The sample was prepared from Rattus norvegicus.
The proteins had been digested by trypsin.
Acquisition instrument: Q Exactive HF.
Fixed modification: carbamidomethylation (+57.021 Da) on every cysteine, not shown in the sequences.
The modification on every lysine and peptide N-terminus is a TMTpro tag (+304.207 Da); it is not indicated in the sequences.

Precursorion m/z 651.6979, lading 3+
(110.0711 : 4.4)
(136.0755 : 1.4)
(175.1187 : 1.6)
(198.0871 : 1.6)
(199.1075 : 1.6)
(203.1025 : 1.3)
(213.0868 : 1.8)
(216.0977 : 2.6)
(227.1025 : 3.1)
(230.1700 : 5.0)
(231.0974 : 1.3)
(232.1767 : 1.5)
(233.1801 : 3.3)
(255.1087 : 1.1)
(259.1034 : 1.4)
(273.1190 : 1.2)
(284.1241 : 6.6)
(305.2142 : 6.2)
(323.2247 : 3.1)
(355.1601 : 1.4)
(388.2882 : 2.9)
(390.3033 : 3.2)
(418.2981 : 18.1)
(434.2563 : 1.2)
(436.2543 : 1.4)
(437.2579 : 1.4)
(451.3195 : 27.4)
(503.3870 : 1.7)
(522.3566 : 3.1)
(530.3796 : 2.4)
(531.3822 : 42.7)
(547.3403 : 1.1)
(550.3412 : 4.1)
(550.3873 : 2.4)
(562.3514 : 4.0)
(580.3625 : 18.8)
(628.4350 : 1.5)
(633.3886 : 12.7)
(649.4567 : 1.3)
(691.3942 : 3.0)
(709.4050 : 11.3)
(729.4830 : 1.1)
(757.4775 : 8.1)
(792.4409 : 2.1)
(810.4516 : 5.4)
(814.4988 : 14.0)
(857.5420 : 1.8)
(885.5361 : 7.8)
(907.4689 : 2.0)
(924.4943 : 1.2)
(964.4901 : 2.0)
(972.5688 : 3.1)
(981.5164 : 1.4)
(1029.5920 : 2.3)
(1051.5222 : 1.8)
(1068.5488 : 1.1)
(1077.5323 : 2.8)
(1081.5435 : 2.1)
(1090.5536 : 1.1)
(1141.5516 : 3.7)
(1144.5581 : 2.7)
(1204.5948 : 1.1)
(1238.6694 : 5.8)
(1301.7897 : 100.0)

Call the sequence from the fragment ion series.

The precursor, m/z 651.6979 with charge state 3+, has neutral mass 1952.072 Da.

With water plus a proton (19.018) as the starting point, the y ladder from the C-terminus reads:
y1 451.3195: +432.3017 = K(+304.21)
y2 580.3625: +129.0430 = E
y3 709.4050: +129.0425 = E
y4 810.4516: +101.0466 = T
y5 924.4943: +114.0427 = N
y6 981.5164: +57.0221 = G
y7 1068.5488: +87.0324 = S
Step from the final y ion to the whole peptide (MH+): 884.53 = residues not identified by this step

In the b series, reading runs from the N-terminus and begins at a proton (1.007):
b1 418.2981: +417.2908 = L/I with the terminal +304.21
b2 531.3822: +113.0841 = L/I
b3 628.4350: +97.0528 = P
b4 757.4775: +129.0425 = E
b5 814.4988: +57.0213 = G
b6 885.5361: +71.0373 = A
b7 972.5688: +87.0327 = S
b8 1029.5920: +57.0232 = G

The matching peptide is IIPEGASGNTEEK; 1952.071 Da is its calculated mass. The masses do not tell L from I, so that choice is not read from the ladders.

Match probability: 99%
Assignments: 531.3822 b2; 451.3195 y1; 580.3625 y2; 418.2981 b1; 814.4988 b5; 709.4050 y3; 757.4775 b4; 885.5361 b6; 284.1241 internal PEG; 305.2142 intact tag; 810.4516 y4; 562.3514 y2-H2O; 390.3033 a1; 972.5688 b7; 227.1025 internal PE; 691.3942 y3-H2O; 216.0977 internal NT; 1029.5920 b8; 792.4409 y4-H2O; 907.4689 y5-NH3; 964.4901 y6-NH3; 213.0868 internal TE-H2O; 857.5420 a6; 1051.5222 y7-NH3; 503.3870 a2; 199.1075 internal PE-CO; 198.0871 internal NT-H2O; 628.4350 b3; 981.5164 y6; 355.1601 internal PEGA; 259.1034 internal SGN; 231.0974 internal TE; 203.1025 internal TE-CO; 924.4943 y5; 273.1190 internal GNT; 255.1087 internal GNT-H2O; 1068.5488 y7; 729.4830 a4